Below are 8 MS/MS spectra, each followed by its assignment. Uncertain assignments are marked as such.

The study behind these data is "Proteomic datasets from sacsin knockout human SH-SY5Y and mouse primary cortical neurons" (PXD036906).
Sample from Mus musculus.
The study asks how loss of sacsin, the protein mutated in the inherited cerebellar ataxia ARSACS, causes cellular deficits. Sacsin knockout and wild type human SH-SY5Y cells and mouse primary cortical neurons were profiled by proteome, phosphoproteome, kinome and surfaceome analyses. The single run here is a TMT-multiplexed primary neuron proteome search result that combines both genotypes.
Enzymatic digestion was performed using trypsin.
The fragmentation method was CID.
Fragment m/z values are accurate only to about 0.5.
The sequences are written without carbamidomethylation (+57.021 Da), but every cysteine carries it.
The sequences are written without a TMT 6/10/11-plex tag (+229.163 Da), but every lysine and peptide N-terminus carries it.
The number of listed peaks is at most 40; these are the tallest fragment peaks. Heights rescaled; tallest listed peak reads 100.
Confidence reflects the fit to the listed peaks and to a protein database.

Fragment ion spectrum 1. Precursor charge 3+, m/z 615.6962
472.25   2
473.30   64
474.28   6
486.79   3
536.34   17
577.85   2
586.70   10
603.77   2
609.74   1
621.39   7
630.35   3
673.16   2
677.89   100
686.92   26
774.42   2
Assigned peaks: b(11)-H2O^2 = 677.89, y(2) = 473.30, b(11)^2 = 686.92, b(8)^2 = 536.34, b(9)^2 = 586.70, b(10)-H2O^2 = 621.39, y(2) isotope = 474.28, b(7)^2 = 486.79, b(10)^2 = 630.35
Best candidate: NTEAVDLVTSLPK
Estimated confidence: 0.90
Matched intensity: 96% | Order not fixed by the main ion series: N1-L7, P12-K13

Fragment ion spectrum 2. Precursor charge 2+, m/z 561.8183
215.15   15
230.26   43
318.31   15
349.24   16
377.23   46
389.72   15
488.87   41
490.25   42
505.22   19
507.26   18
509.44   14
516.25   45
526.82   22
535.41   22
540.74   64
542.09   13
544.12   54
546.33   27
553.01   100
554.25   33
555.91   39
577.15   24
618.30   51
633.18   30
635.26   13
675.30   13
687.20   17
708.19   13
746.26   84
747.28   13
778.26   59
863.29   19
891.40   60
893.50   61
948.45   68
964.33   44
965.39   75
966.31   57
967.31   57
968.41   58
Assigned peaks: parent-H2O^2 = 553.01, y(6) = 746.26, b(6) = 948.45, b(5) = 891.40, b(4) = 778.26, b(3) = 618.30, b(1) = 377.23, b(2) = 490.25, y(5) = 633.18, y(4) = 505.22, a(1) = 349.24, y(6) isotope = 747.28
Best candidate: FLQCLGR
Estimated confidence: 0.99
Matched intensity: 39% | Order not fixed by the main ion series: none

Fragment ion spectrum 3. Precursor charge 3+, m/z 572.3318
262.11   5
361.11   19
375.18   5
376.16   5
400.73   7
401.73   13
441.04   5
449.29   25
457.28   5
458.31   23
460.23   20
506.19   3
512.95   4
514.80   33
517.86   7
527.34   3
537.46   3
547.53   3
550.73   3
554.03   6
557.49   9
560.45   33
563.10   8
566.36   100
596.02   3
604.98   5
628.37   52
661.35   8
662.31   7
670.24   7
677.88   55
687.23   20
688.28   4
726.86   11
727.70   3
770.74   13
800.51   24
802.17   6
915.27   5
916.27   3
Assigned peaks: parent-H2O^3 = 566.36, b(10)^2 = 677.88, b(9)^2 = 628.37, b(7)^2 = 514.80, b(6)-H2O^2 = 449.29, y(6) = 800.51, b(6)^2 or a(2) = 458.31, y(3) = 460.23, y(5) = 687.23, y(2) = 361.11, b(5)^2 = 401.73, b(11)^2 = 770.74, y(6)^2 = 400.73, b(5) = 802.17, b(6) = 915.27, y(7)^2 = 457.28, y(5) isotope = 688.28, b(6) isotope = 916.27
Best candidate: QQTNTLLNLVWR
Estimated confidence: 0.90
Matched intensity: 74% | Order not fixed by the main ion series: Q1-T5, N8-L9

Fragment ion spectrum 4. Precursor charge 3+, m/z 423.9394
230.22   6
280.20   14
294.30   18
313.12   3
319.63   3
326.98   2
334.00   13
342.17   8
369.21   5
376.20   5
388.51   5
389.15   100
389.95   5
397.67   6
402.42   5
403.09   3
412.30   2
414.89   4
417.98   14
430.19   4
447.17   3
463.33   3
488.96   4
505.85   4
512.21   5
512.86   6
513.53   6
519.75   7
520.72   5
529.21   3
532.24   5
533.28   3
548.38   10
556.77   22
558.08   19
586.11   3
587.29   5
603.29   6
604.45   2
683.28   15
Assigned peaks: y(7) = 683.28, parent-H2O^3 = 417.98, b(7)^2 = 548.38, y(7)^2 = 342.17, b(1) = 587.29, y(6) = 586.11
Best candidate: KPPSGIGR
Estimated confidence: 0.99
Matched intensity: 15% | Order not fixed by the main ion series: P3-G7

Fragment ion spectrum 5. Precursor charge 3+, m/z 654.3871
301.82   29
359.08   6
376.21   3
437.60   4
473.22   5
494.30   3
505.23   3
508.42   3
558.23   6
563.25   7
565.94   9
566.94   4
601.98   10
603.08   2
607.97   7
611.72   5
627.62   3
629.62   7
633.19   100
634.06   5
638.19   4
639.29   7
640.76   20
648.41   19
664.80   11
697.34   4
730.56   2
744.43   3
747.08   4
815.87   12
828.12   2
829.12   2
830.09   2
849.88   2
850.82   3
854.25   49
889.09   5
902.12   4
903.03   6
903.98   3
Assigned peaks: y(3) = 633.19, parent-H2O^3 = 648.41, b(8)^2 = 664.80, b(7)^2 = 607.97, y(1)-NH3 = 359.08, b(6)^2 = 558.23, y(2) = 473.22, y(3) isotope = 634.06, y(1) = 376.21, b(5)^2 = 494.30
Best candidate: GKTEIQVNCPK
Estimated confidence: 0.99
Matched intensity: 42% | Order not fixed by the main ion series: G1-I5

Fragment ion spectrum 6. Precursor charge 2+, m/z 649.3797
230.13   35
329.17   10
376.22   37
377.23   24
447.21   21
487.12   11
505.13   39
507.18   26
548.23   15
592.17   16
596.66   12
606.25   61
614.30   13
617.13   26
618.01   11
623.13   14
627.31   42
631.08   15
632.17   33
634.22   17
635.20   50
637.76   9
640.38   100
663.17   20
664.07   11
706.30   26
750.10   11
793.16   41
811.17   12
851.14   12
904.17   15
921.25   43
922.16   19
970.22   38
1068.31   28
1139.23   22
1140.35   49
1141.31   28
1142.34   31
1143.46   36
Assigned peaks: parent-H2O^2 = 640.38, y(4) = 635.20, y(7) = 921.25, y(6) = 793.16, b(2) = 505.13, y(1) = 376.22, y(4)-H2O = 617.13, y(5) = 706.30, y(2) = 447.21, b(4) = 663.17, y(7) isotope = 922.16, b(3) = 592.17, b(7)-H2O or y(7)-NH3 = 904.17, y(3) = 548.23, b(6) = 851.14, b(5) = 750.10, y(4)-H2O isotope = 618.01, b(2)-H2O = 487.12, b(4) isotope = 664.07
Best candidate: FQSASTAK
Estimated confidence: 0.99
Matched intensity: 49% | Order not fixed by the main ion series: none

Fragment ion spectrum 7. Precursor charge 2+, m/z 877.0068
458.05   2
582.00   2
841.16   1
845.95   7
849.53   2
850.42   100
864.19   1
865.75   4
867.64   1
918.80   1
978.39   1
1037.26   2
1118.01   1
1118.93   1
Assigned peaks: b(6)-H2O = 865.75
Best candidate: VLTQLVLSPDAPDR
Estimated confidence: 0.60
Close rivals: something unlisted - 0.40

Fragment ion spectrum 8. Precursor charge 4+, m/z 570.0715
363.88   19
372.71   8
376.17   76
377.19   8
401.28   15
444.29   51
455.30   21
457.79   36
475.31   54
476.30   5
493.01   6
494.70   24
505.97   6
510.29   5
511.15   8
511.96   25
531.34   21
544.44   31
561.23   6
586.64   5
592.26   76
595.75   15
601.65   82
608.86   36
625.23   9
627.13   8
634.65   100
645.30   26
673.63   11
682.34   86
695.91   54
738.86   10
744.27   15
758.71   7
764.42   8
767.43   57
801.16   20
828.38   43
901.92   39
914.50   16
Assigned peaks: y(9)^2 = 682.34, y(1) = 376.17, y(11)^2 = 767.43, b(11)^2 = 695.91, y(2) = 475.31, y(5)^2 = 444.29, b(13)^2 = 828.38, b(14)^2 = 901.92, y(8)^2 = 608.86, y(7)^2 = 544.44, b(4) = 645.30, y(11)^3 = 511.96, y(6)^2 = 494.70, b(8)^2 = 531.34, y(9)^3 = 455.30, b(7) = 914.50, a(2) or b(6)^2 = 401.28, b(9)^2 = 595.75, b(5) = 744.27, y(10)^2 = 738.86, b(12)^2 = 764.42, y(1) isotope = 377.19, b(5)^2 = 372.71, y(10)^3 = 493.01, y(2) isotope = 476.30
Best candidate: AQESVGIFEVTHQFVK
Estimated confidence: 0.99
Matched intensity: 65% | Order not fixed by the main ion series: A1-S4